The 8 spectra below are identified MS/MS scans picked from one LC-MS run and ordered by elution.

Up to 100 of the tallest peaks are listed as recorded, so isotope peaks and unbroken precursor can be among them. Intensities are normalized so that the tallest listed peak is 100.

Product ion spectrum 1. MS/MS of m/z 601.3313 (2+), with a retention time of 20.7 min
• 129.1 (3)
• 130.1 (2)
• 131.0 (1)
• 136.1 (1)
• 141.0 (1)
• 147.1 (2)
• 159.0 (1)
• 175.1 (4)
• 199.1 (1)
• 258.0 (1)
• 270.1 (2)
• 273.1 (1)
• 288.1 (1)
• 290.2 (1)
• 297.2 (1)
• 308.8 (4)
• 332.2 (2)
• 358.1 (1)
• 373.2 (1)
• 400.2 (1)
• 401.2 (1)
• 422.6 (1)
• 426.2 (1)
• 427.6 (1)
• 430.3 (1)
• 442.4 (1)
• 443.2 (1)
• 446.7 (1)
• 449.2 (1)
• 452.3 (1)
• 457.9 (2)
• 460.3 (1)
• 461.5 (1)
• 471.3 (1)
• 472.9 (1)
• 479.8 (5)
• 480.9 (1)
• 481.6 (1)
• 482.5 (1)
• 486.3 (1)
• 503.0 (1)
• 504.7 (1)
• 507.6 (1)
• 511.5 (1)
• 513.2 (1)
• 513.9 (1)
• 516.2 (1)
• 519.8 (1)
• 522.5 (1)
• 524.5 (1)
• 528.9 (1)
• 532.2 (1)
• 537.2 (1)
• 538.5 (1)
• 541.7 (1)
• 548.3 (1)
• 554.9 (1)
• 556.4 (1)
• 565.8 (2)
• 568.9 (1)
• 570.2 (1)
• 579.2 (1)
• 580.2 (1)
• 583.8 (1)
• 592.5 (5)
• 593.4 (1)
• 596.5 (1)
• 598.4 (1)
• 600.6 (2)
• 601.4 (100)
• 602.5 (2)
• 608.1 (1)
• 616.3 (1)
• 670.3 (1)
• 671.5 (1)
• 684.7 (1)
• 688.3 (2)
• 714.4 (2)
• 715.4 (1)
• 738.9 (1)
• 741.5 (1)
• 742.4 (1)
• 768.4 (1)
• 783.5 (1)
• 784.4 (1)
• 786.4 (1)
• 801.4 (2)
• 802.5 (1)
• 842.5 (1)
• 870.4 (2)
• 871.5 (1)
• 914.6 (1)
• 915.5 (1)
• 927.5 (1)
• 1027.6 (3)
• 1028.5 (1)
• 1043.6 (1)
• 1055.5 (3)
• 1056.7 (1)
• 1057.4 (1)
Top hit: ASEILRAEGQK (99%)
Backbone bonds with an ion: 9 of 10
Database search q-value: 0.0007
Observed mass: 1200.648 Da
Order not fixed by the main ion series: A7-E8
Fragment matches: 592.5 [prec-H2O++] | 129.1 [y1-H2O+] | 1055.5 [b10+] | 801.4 [y7+] | 870.4 [b8+] | 565.8 [y10++] | 332.2 [y3+] | 270.1 [b3-H2O+] | 147.1 [y1+] | 457.9 [y8++] | 688.3 [y6+] | 784.4 [y7-NH3+] | 522.5 [y9++] | 159.0 [b2+] | 927.5 [b9+] | 1056.7 [b10+ 13C] | 288.1 [b3+] | 914.6 [y8+] | 141.0 [b2-H2O+] | 443.2 [y4-H2O+] | 1043.6 [y9+] | 871.5 [b8+ 13C] | 532.2 [y5+] | 802.5 [y7+ 13C] | 915.5 [y8+ 13C]

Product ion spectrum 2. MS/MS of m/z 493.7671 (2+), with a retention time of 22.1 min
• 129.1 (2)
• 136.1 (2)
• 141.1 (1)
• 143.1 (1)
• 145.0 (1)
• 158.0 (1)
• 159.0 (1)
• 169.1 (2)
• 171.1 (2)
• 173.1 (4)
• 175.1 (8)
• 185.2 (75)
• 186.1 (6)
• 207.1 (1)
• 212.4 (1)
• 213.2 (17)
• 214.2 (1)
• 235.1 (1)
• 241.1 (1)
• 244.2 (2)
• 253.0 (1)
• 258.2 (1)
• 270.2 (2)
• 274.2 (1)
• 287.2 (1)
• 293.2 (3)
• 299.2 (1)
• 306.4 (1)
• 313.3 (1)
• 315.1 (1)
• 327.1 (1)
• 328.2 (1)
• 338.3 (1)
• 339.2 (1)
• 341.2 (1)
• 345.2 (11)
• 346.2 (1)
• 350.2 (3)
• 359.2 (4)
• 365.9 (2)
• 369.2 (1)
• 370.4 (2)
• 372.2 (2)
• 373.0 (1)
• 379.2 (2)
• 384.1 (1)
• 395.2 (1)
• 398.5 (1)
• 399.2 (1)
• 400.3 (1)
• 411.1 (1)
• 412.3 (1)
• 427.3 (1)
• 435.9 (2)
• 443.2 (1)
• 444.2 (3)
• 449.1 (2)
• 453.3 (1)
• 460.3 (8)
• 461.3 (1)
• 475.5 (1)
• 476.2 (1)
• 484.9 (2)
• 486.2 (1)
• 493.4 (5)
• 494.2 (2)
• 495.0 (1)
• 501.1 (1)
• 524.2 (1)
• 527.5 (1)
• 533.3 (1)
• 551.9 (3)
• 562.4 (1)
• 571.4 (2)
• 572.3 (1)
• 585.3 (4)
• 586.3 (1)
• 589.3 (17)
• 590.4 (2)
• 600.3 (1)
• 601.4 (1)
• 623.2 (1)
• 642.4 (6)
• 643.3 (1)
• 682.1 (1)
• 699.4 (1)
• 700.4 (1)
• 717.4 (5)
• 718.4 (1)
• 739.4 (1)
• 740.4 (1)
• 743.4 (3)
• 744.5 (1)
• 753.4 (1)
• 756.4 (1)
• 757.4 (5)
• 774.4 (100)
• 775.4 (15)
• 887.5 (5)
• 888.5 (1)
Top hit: VIGQEDAVR (99%)
Backbone bonds with an ion: 7 of 8
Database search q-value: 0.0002
From protein: Chaperone protein ClpB (clpB, A0A147J981)
Observed mass: 985.520 Da
Order not fixed by the main ion series: A7-V8
Fragment matches: 774.4 [y7+] | 185.2 [a2+] | 589.3 [y5+] | 213.2 [b2+] | 775.4 [y7+ 13C] | 345.2 [y3+] | 460.3 [y4+] | 175.1 [y1+] | 642.4 [b6+] | 757.4 [y7-NH3+] | 887.5 [y8+] | 717.4 [y6+] | 359.2 [y6++] | 444.2 [y8++] | 350.2 [y6-H2O++] | 270.2 [b3+] | 590.4 [y5+ 13C] | 718.4 [y6+ 13C] | 461.3 [y4+ 13C] | 888.5 [y8+ 13C] | 643.3 [b6+ 13C]

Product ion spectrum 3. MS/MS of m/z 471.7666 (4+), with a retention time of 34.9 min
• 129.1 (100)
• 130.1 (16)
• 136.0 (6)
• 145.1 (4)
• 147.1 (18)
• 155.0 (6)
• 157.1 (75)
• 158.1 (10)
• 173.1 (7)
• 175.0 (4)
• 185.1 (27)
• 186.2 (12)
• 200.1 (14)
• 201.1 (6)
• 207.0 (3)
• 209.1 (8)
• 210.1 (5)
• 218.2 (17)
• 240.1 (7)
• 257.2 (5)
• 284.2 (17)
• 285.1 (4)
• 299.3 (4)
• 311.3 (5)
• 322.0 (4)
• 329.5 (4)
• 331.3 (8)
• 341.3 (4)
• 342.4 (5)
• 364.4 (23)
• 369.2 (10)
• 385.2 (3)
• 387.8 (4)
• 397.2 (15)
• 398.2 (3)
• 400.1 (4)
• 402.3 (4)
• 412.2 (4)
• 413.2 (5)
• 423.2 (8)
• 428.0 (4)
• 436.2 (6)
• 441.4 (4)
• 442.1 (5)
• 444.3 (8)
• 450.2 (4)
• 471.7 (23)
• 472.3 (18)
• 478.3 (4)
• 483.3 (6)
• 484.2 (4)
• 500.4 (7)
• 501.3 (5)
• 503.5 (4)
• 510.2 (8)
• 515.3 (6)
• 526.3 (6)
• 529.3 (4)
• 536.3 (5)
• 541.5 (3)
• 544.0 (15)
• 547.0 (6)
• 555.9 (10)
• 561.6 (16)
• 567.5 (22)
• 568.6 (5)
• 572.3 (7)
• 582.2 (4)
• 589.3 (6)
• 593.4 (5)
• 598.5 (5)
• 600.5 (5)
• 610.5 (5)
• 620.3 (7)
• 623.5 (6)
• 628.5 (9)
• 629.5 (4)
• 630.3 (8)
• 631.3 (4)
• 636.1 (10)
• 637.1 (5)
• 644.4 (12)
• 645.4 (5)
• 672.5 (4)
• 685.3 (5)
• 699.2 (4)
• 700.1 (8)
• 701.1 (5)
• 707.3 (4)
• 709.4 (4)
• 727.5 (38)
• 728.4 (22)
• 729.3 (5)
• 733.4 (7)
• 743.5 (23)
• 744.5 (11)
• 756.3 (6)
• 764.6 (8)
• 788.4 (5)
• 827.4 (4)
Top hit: AIATEKAAESGKPADIIAK (99%)
Backbone bonds with an ion: 9 of 18
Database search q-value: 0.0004
From protein: Elongation factor Ts (tsf, A0A7Y7QWZ3)
Observed mass: 1883.037 Da
Order not fixed by the main ion series: A1-I2, T4-K6, A7-K12, A14-D15
Fragment matches: 129.1 [y1-H2O+] | 157.1 [a2+] | 727.5 [y7+] | 185.1 [b2+] | 364.4 [y7++] | 567.5 [y17+++] | 728.4 [y7+ 13C] | 147.1 [y1+] | 218.2 [y2+] | 544.0 [y16+++] | 200.1 [y2-H2O+] | 555.9 [y11-H2O++] | 636.1 [y13++] | 444.3 [y4+] | 630.3 [y6+] | 331.3 [y3+] | 631.3 [y6+ 13C]

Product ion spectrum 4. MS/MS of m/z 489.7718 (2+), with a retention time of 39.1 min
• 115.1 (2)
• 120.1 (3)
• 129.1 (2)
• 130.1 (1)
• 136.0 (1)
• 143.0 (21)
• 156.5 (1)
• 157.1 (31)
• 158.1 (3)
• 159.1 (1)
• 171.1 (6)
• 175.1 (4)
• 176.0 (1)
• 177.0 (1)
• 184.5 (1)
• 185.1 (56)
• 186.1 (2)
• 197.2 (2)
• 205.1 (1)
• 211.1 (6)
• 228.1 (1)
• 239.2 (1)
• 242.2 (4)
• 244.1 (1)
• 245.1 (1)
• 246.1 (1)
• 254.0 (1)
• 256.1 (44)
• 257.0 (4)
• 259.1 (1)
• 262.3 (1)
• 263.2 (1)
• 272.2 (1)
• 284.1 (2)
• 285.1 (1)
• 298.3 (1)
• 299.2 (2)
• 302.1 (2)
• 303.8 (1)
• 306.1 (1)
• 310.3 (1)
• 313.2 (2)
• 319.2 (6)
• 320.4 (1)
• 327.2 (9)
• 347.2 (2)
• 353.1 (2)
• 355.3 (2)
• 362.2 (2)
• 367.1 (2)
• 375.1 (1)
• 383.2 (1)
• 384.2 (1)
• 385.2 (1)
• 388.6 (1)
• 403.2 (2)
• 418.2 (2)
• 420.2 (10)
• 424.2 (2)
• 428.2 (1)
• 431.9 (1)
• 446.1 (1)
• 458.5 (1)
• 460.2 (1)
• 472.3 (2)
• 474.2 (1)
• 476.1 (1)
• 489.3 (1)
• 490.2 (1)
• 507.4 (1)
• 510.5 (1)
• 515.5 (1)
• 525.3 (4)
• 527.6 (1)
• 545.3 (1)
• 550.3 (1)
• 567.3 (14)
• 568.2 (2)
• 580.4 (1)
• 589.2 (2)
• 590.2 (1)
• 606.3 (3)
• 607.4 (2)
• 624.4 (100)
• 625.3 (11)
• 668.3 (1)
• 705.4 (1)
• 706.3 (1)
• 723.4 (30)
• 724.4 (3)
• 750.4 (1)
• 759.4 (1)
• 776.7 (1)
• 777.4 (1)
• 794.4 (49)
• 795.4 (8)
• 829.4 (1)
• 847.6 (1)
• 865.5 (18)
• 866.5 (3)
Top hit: IAAVGFTGSR (99%)
Backbone bonds with an ion: 8 of 9
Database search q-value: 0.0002
Observed mass: 977.529 Da
Order not fixed by the main ion series: G8-S9
Fragment matches: 624.4 [y6+] | 185.1 [b2+] | 794.4 [y8+] | 256.1 [b3+] | 157.1 [a2+ or y1-H2O+] | 723.4 [y7+] | 865.5 [y9+] | 567.3 [y5+] | 625.3 [y6+ 13C] | 420.2 [y4+] | 327.2 [a4+] | 795.4 [y8+ 13C] | 319.2 [y3+] | 175.1 [y1+] | 724.4 [y7+ 13C] | 120.1 [imm. F] | 866.5 [y9+ 13C] | 606.3 [y6-H2O+] | 362.2 [y7++] | 302.1 [y3-NH3+] | 403.2 [y4-NH3+] | 424.2 [y9-H2O++] | 568.2 [y5+ 13C]

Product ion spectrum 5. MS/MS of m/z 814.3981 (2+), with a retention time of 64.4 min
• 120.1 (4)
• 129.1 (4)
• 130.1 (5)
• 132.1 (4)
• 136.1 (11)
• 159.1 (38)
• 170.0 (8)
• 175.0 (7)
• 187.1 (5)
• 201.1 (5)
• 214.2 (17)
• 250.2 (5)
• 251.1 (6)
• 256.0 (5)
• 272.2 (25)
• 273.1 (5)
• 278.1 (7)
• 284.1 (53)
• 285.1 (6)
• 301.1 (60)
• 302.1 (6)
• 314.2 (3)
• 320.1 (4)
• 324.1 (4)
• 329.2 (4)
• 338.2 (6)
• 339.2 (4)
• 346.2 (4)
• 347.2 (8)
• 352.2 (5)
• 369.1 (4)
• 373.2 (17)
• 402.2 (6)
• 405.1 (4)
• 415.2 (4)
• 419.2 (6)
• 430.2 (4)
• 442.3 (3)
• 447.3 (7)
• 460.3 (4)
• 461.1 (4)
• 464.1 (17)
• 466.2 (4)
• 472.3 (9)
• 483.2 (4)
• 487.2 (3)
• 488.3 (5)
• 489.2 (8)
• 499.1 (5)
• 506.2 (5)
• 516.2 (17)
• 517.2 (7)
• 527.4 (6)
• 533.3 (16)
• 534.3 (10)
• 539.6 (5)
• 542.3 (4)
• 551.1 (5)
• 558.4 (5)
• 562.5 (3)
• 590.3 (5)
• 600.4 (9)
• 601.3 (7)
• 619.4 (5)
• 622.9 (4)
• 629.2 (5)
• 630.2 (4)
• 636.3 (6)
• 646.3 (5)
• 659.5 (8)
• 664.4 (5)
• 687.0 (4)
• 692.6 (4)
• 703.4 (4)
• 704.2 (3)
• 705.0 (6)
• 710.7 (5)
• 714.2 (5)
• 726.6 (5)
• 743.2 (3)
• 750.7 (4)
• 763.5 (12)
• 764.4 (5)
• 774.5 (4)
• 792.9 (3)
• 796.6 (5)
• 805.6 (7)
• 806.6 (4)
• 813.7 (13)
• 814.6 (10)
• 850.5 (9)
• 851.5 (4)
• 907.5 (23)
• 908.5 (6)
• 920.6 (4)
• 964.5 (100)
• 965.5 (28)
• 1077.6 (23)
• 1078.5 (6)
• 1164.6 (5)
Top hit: WNYSIGGSYQVTPR (99%)
Backbone bonds with an ion: 12 of 13
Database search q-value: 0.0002
From protein: Outer membrane protein transport protein (N4G62_05460, A0ABU5LNF4)
Observed mass: 1626.782 Da
Order not fixed by the main ion series: W1-N2
Fragment matches: 964.5 [y9+] | 301.1 [b2+] | 284.1 [b2-NH3+] | 965.5 [y9+ 13C] | 272.2 [y2+] | 1077.6 [y10+] | 907.5 [y8+] | 464.1 [b3+] | 373.2 [y3+] | 533.3 [b4-H2O+] | 763.5 [y6+] | 136.1 [imm. Y] | 600.4 [y5+] | 850.5 [y7+] | 472.3 [y4+] | 175.0 [y1+] | 447.3 [b3-NH3+] | 636.3 [a5+] | 1078.5 [y10+ 13C] | 908.5 [y8+ 13C] | 646.3 [b5-H2O+] | 1164.6 [y11+] | 764.4 [y6+ 13C] | 703.4 [b6-H2O+] | 851.5 [y7+ 13C]

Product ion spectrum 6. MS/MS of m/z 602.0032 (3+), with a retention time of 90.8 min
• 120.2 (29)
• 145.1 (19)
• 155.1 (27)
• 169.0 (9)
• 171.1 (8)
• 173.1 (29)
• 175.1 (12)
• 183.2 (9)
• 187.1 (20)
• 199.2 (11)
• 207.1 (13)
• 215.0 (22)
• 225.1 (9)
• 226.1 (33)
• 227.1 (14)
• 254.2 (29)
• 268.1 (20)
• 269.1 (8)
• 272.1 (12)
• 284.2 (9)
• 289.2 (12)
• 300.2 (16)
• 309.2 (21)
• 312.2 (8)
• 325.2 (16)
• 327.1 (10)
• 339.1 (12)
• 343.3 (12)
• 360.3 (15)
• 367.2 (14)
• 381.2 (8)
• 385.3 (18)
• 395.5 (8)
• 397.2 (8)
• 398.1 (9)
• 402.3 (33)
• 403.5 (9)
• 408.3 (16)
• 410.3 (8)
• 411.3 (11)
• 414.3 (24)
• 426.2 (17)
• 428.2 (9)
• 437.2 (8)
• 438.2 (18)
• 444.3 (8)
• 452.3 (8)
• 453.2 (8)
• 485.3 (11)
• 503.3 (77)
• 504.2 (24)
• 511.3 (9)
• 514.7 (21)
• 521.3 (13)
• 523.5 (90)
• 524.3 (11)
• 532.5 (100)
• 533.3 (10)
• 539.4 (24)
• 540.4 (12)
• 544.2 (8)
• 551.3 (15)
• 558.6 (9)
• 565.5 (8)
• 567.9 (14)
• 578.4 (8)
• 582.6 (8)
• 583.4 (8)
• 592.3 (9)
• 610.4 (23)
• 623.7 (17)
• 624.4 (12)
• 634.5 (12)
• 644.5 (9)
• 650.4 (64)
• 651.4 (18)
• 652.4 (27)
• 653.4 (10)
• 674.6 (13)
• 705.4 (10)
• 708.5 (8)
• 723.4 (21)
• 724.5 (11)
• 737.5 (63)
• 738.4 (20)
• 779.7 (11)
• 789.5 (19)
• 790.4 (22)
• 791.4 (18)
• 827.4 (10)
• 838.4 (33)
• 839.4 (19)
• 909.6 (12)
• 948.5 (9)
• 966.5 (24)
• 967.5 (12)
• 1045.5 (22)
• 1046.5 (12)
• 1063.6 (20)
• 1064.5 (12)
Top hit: ATLGTILAPGATSFTLNR (99%)
Backbone bonds with an ion: 14 of 17
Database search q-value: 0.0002
From protein: TonB-dependent receptor (NS258_07010, A0A147JA10)
Observed mass: 1802.988 Da
Order not fixed by the main ion series: A1-T2, L3-G4, P9-G10
Fragment matches: 532.5 [y10++] | 523.5 [y10-H2O++] | 503.3 [y4+] | 650.4 [y5+] | 737.5 [y6+] | 838.4 [y7+] | 402.3 [y3+] | 173.1 [b2+] | 120.2 [imm. F] | 652.4 [b7-H2O+] | 966.5 [y9+ or b11+] | 539.4 [b6-H2O+] | 504.2 [y4+ 13C] | 723.4 [b8-H2O+] | 1063.6 [y10+] | 738.4 [y6+ 13C] | 839.4 [y7+ 13C] | 145.1 [a2+ or y2++] | 426.2 [b5-H2O+] | 325.2 [b4-H2O+] | 567.9 [y11++] | 343.3 [b4+] | 1064.5 [y10+ 13C] | 272.1 [y2-NH3+] | 175.1 [y1+] | 289.2 [y2+] | 909.6 [y8+] | 624.4 [y12++] | 485.3 [y4-H2O+] | 724.5 [b8-H2O+ 13C] | 653.4 [b7-H2O+ 13C] | 403.5 [y3+ 13C] | 444.3 [b5+]

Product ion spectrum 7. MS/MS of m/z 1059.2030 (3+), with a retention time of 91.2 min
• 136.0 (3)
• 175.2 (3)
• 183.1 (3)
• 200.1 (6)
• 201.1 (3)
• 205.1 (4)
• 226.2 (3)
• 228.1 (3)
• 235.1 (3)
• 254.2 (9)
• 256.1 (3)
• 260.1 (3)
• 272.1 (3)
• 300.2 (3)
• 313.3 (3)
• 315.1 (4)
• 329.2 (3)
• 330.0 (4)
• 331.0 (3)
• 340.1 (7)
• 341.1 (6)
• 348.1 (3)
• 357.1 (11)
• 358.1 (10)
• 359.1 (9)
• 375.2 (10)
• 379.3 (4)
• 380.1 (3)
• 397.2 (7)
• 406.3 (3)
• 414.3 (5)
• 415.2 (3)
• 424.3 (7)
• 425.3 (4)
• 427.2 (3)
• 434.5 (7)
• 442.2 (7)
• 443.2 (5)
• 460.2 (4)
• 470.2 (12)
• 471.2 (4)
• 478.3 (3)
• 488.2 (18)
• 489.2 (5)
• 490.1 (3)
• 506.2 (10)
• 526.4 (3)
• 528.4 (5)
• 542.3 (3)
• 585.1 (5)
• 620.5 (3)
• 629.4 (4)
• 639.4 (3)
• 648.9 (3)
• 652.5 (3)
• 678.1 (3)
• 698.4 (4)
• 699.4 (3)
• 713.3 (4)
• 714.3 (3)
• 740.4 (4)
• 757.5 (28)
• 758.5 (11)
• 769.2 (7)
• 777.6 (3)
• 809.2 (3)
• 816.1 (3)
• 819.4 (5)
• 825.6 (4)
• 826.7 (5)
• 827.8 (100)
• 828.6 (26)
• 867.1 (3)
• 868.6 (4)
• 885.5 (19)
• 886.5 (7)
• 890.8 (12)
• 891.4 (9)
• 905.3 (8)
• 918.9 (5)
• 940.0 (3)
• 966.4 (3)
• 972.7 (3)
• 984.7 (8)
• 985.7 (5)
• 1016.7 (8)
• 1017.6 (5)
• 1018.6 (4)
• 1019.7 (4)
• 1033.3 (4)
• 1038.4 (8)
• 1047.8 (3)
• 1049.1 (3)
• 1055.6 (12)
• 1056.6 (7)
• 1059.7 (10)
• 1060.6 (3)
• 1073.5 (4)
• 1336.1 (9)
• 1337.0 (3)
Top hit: GTLSM(ox)PLADEITYDVQADAIAVQPANATKR (99%)
Backbone bonds with an ion: 9 of 29
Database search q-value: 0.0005
From protein: Large ribosomal subunit protein uL6 (rplF, A0A147ITQ4)
Observed mass: 3174.587 Da
Order not fixed by the main ion series: G1-L3, S4-M5, P6-I11, T12-V15, Q16-I20, P24-K29
Fragment matches: 757.5 [y7+] | 885.5 [y8+] | 488.2 [b5-H2O+] | 890.8 [y25+++] | 1055.6 [y10+] | 758.5 [y7+ 13C] | 506.2 [b5+] | 1336.1 [y25++] | 254.2 [b3-H2O+] | 1016.7 [y19++] | 984.7 [y9+] | 886.5 [y8+ 13C] | 1056.6 [y10+ 13C] | 489.2 [b5-H2O+ 13C] | 985.7 [y9+ 13C] | 698.4 [b7-H2O+] | 740.4 [y7-NH3+] | 272.1 [b3+] | 777.6 [y15++] | 136.0 [imm. Y] | 175.2 [y1+]

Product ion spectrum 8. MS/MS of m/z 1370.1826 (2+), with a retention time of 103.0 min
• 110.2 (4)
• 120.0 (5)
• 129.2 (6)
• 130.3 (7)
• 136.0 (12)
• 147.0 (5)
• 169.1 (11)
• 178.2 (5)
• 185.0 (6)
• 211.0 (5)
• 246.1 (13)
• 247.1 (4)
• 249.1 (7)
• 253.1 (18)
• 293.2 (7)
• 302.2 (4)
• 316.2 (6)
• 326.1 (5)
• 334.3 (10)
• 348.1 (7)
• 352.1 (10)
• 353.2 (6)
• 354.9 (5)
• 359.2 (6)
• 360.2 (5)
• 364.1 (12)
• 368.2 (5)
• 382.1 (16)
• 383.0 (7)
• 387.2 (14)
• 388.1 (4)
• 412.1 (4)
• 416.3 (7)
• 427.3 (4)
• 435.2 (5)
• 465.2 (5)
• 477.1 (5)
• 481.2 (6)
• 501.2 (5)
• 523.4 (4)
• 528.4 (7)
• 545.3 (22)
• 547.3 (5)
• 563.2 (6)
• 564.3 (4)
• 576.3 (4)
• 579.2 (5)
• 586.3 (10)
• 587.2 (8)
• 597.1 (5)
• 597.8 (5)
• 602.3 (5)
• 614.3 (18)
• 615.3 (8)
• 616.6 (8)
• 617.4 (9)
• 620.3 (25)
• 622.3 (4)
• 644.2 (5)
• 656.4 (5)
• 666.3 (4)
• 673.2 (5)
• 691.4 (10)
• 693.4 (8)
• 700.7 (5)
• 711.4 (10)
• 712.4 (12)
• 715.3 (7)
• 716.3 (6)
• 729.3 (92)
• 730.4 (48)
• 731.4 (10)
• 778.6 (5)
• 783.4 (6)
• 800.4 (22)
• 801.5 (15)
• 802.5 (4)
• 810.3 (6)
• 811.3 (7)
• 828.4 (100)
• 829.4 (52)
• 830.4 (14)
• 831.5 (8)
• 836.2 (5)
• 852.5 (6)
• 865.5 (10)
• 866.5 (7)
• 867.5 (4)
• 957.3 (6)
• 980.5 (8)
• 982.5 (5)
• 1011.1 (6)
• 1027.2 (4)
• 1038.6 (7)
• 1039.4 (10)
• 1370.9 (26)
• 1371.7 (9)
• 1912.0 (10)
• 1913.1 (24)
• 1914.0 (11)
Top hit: LAYEHDVPIFC(cam)PAFVDSSAGFGLVK (99%)
Backbone bonds with an ion: 17 of 24
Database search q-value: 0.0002
Observed mass: 2738.351 Da
Order not fixed by the main ion series: L1-A2, P8-I9, F10-V15
Fragment matches: 828.4 [b7+] | 729.3 [b6+] | 829.4 [b7+ 13C] | 730.4 [b6+ 13C] | 620.3 [y6+] | 545.3 [y5-H2O+] | 800.4 [a7+] | 614.3 [b5+] | 246.1 [y2+] | 136.0 [imm. Y] | 1912.0 [y18+] | 691.4 [y7+] | 586.3 [a5+] | 865.5 [y9+] | 711.4 [b6-H2O+] | 615.3 [b5+ 13C] | 980.5 [y10+] | 866.5 [y9+ 13C] | 348.1 [b3+] | 1038.6 [b9+] | 416.3 [y4+] | 811.3 [b7-NH3+] | 563.2 [y5+] | 810.3 [b7-H2O+] | 185.0 [b2+] | 129.2 [y1-H2O+] | 359.2 [y3+] | 602.3 [y6-H2O+] | 778.6 [y8+] | 120.0 [imm. F] | 147.0 [y1+] | 477.1 [b4+] | 110.2 [imm. H]

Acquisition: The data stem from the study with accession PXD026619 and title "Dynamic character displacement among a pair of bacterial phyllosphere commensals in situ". The study's record names Rhizobium sp. Leaf68 and Sphingomonas sp. Leaf257. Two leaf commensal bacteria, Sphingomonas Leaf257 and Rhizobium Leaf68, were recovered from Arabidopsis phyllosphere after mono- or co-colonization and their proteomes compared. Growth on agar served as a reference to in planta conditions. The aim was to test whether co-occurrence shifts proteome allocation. The enzyme used for digestion was trypsin. The measurements used Orbitrap Fusion as the mass spectrometer and HCD for fragmentation. MS2 resolution: low (0.5 m/z tolerance).